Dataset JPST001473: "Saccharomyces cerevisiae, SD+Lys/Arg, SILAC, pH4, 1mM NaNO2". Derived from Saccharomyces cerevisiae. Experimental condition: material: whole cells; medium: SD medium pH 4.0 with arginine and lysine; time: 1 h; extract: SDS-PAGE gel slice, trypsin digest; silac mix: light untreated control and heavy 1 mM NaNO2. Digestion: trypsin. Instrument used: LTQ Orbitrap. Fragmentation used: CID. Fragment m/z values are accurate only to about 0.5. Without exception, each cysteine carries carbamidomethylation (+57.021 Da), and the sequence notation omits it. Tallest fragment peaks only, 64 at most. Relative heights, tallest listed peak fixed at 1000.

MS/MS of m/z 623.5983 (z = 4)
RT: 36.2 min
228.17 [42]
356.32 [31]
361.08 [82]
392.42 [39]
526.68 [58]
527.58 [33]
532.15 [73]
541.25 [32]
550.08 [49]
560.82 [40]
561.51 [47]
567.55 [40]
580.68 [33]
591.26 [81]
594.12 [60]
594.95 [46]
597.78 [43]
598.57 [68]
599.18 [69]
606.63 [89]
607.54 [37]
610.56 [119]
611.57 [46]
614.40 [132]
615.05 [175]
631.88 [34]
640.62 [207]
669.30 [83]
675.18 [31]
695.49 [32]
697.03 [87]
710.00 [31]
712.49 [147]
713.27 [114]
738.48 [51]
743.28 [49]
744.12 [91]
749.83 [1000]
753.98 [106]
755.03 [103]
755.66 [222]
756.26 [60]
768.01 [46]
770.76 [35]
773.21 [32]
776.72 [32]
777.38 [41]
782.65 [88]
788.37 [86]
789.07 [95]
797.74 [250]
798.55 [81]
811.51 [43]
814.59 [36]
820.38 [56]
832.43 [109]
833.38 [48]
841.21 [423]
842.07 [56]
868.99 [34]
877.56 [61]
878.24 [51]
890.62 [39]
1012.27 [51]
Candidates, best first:
* VKQLENVSSNIVKNAEQHNLVK, 99%
Modified residues: none
Molecular formula: C107H183N33O35
Theoretical neutral mass: 2490.3554 Da
Precursor error: +3.5 ppm
Backbone bonds with an ion: 12 of 21
Source protein: Small ribosomal subunit protein uS10 (RPS20, P38701)
Location: 31-52
Protein's organism: Saccharomyces cerevisiae
Observed mass: 2490.364 Da
Ions assigned: 841.21: y15++, 797.74: y14++, 755.66: y20+++, 640.62: y11++, 712.49: b6, 610.56: y5, 753.98: y13++, 782.65: b21+++, 697.03: y12++, 877.56: b16++, 738.48: y6, 1012.27: y18++, 611.57: y5 isotope, 811.51: b7, 890.62: y16++, 356.32: b3